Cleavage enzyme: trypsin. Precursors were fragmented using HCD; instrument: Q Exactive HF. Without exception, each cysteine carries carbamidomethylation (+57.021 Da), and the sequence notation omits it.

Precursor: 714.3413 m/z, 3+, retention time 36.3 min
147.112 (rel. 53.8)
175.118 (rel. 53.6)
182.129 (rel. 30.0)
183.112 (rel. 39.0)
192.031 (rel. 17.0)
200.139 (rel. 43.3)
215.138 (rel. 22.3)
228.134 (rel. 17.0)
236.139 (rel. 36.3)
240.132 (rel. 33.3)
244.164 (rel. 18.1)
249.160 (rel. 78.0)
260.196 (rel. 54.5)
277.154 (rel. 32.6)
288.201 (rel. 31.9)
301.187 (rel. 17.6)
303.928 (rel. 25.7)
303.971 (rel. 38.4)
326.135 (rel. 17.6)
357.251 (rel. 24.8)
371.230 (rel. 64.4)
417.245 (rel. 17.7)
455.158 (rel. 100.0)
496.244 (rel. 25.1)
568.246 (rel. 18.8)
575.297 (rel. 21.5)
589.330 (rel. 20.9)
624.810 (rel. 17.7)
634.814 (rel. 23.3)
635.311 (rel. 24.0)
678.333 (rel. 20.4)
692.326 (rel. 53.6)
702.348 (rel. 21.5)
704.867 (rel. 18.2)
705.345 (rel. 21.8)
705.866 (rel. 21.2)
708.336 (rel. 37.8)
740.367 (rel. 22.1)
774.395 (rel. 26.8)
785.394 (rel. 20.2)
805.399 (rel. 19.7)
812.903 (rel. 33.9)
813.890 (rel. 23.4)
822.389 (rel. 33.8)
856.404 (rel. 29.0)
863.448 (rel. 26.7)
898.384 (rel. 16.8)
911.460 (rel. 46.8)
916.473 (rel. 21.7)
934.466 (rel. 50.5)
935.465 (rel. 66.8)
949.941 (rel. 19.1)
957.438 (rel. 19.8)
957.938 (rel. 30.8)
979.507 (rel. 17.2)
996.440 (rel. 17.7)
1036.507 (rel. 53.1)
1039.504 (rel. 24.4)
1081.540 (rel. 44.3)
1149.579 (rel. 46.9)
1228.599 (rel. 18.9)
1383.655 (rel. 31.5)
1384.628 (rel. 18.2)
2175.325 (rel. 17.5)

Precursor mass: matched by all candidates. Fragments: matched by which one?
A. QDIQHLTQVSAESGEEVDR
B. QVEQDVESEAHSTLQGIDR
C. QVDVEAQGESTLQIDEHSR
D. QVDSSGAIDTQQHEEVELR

D: QVDSSGAIDTQQHEEVELR. Counting the matched b and y ions gives 1 for A, 3 for B, 3 for C and 13 for D.

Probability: 99%
Annotated peaks: y1 175.118, a2 200.139, b2 228.134, y2 288.201, b3-NH3 326.135, y3 417.245, y9-H2O^2 575.297, y10^2 634.814, y10^2 isotope 635.311, y11^2 692.326, precursor-H2O^3 708.336, b8-H2O 740.367, y6 774.395, y14^2 812.903, y15^2 856.404, y7 911.460, y17^2 957.438, y17^2 isotope 957.938, y8 1039.504, y9-H2O 1149.579, y11 1383.655